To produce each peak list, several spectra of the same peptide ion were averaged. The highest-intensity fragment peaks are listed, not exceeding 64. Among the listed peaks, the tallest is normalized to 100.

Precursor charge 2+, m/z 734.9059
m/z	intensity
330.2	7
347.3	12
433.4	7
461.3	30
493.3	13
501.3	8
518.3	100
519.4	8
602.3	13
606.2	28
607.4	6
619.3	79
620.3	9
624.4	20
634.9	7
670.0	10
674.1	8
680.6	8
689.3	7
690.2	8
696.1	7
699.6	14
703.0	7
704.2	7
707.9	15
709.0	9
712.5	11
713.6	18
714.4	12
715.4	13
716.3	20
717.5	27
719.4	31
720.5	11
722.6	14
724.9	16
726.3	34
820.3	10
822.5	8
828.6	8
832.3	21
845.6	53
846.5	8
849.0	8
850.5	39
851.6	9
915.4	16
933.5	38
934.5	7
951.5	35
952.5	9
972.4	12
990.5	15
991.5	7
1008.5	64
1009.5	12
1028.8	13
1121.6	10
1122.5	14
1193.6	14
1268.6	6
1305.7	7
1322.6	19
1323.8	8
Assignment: LSFLYLITGNAEK
Confidence: 99%
Elemental formula: C69H109N15O20
Theoretical neutral mass: 1467.7973 Da
Share of listed intensity explained: 67%
Protein match: Putative coatomer subunit alpha (SPBPJ4664.04, Q96WV5)
Location: 710-722
Taxon: Schizosaccharomyces pombe
Order not shown by the fragments: L1-S2, G9-N10
Peak labels: 518.3 y5; 619.3 y6; 1008.5 y9; 845.6 y8; 850.5 b7; 933.5 b8-H2O; 951.5 b8; 726.3 parent-H2O++; 719.4 b6-H2O; 461.3 b4 or y4; 624.4 b5; 1322.6 b12; 990.5 y9-H2O or b9-H2O; 1122.5 b10; 1193.6 b11; 602.3 y6-NH3; 715.4 y7-NH3; 1009.5 y9 iso1; 347.3 y3; 720.5 b6-H2O iso1; 1121.6 y10; 952.5 b8 iso1; 851.6 b7 iso1; 620.3 y6 iso1; 822.5 a7; 501.3 y5-NH3; 846.5 y8 iso1; 519.4 y5 iso1; 934.5 b8-H2O iso1; 433.4 a4; 1305.7 b12-NH3; 634.9 y11++; 1268.6 y11

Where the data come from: Source organism: Schizosaccharomyces pombe. Method used for fragmentation: CID. Fragments were measured at unit resolution, so match them within 0.5 m/z.